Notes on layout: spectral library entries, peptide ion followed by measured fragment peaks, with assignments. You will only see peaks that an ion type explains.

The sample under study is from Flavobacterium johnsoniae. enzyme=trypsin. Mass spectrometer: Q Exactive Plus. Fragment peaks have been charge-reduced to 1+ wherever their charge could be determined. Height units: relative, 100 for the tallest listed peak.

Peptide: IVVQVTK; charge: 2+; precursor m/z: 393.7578
pico m/z 72.081, int. 27 (imm(V))
pico m/z 84.044, int. 8 (imm(Q-NH3))
pico m/z 84.081, int. 21 (imm(K-NH3))
pico m/z 86.097, int. 100 (imm(L/I))
pico m/z 129.102, int. 23 (y1-H2O)
pico m/z 130.086, int. 12 (y1-NH3)
pico m/z 147.112, int. 15 (y1)
pico m/z 185.164, int. 34 (a2)
pico m/z 213.159, int. 10 (b2)
pico m/z 228.134, int. 12 (internal-VQ)
pico m/z 248.159, int. 3 (y2)
pico m/z 327.200, int. 6 (internal-VVQ)
pico m/z 347.227, int. 4 (y3)
pico m/z 475.285, int. 5 (y4)
pico m/z 574.355, int. 22 (y5)
pico m/z 673.421, int. 6 (y6)
Conf.: 99%

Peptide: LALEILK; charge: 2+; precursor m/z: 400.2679
pico m/z 84.082, int. 2 (imm(K-NH3))
pico m/z 86.097, int. 100 (imm(L/I))
pico m/z 129.102, int. 8 (y1-H2O)
pico m/z 147.113, int. 7 (y1)
pico m/z 157.133, int. 26 (a2)
pico m/z 185.128, int. 10 (b2)
pico m/z 243.133, int. 7 (internal-LE)
pico m/z 260.197, int. 7 (y2)
pico m/z 314.170, int. 7 (internal-ALE)
pico m/z 356.218, int. 12 (internal-LEI)
pico m/z 373.280, int. 5 (y3)
pico m/z 427.255, int. 7 (b4)
pico m/z 502.324, int. 4 (y4)
pico m/z 615.406, int. 19 (y5)
pico m/z 686.446, int. 24 (y6)
Conf.: 95%

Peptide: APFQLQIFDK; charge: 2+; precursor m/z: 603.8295
pico m/z 84.045, int. 9 (imm(Q-NH3))
pico m/z 84.081, int. 13 (imm(K-NH3))
pico m/z 86.097, int. 100 (imm(L/I))
pico m/z 88.040, int. 8 (imm(D))
pico m/z 120.081, int. 38 (imm(F))
pico m/z 129.102, int. 16 (y1-H2O)
pico m/z 130.086, int. 13 (y1-NH3)
pico m/z 141.102, int. 38 (a2)
pico m/z 147.113, int. 29 (y1)
pico m/z 169.097, int. 25 (b2)
pico m/z 217.133, int. 18 (internal-PF-CO)
pico m/z 242.149, int. 7 (internal-QL)
pico m/z 245.129, int. 9 (internal-PF)
pico m/z 262.138, int. 5 (y2)
pico m/z 276.135, int. 5 (internal-FQ)
pico m/z 373.185, int. 13 (internal-PFQ)
pico m/z 409.208, int. 13 (y3)
pico m/z 517.276, int. 4 (internal-FQLQ)
pico m/z 559.793, int. 5 (y9-NH3^2)
pico m/z 568.311, int. 33 (y9^2)
pico m/z 650.348, int. 8 (y5)
pico m/z 763.432, int. 19 (y6)
pico m/z 874.464, int. 14 (y7-NH3)
pico m/z 891.491, int. 18 (y7)
pico m/z 1038.557, int. 37 (y8)
pico m/z 1206.643, int. 11 (parent)
Conf.: 99%

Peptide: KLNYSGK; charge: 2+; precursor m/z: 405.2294
pico m/z 84.081, int. 100 (imm(K-NH3))
pico m/z 86.097, int. 5 (imm(L/I))
pico m/z 101.108, int. 5 (a1)
pico m/z 129.102, int. 54 (y1-H2O)
pico m/z 130.086, int. 7 (y1-NH3)
pico m/z 136.076, int. 11 (imm(Y))
pico m/z 147.113, int. 7 (y1)
pico m/z 204.134, int. 7 (y2)
pico m/z 291.165, int. 15 (y3)
pico m/z 339.203, int. 3 (b3-NH3)
pico m/z 454.229, int. 8 (y4)
pico m/z 568.271, int. 23 (y5)
pico m/z 664.333, int. 3 (y6-NH3)
pico m/z 681.355, int. 32 (y6)
pico m/z 809.450, int. 26 (parent)
Conf.: 99%